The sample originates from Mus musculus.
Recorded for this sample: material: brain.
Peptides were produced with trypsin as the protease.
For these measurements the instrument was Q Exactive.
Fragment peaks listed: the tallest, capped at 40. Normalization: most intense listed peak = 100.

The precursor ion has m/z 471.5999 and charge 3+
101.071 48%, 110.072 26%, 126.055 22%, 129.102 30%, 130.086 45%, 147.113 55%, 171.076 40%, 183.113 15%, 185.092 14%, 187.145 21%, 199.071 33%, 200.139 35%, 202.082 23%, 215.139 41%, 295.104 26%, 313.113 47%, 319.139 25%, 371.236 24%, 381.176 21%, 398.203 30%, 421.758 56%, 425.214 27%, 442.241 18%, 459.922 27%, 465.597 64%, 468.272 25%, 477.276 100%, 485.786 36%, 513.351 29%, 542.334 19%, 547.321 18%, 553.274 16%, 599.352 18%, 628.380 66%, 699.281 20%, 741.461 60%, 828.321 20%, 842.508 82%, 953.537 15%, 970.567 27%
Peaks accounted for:
101.071	a1
129.102	y1-H2O
130.086	y1-NH3
147.113	y1
187.145	int. TL-CO
199.071	b2-NH3
202.082	int. SN
215.139	int. TL
313.113	b3-NH3
371.236	y6 2+
421.758	y7 2+
425.214	b4-H2O
465.597	precursor-H2O 3+
477.276	y8-NH3 2+
485.786	y8 2+
513.351	y4
542.334	y9 2+
553.274	b5-H2O
599.352	y10 2+
628.380	y5
741.461	y6
842.508	y7
953.537	y8-NH3
970.567	y8
Match: QSNIQTLDRPIK [confident, 99%]
Mods: none
Chemical formula: C60H105N19O20
Precursor error: -0.3 ppm
Matched intensity: 72%
Backbone bonds with an ion: 8 of 11
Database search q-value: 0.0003
Taxon: Mus musculus
Precursor neutral mass: 1411.778 Da
Order not shown by the fragments: Q1-S2, R9-I11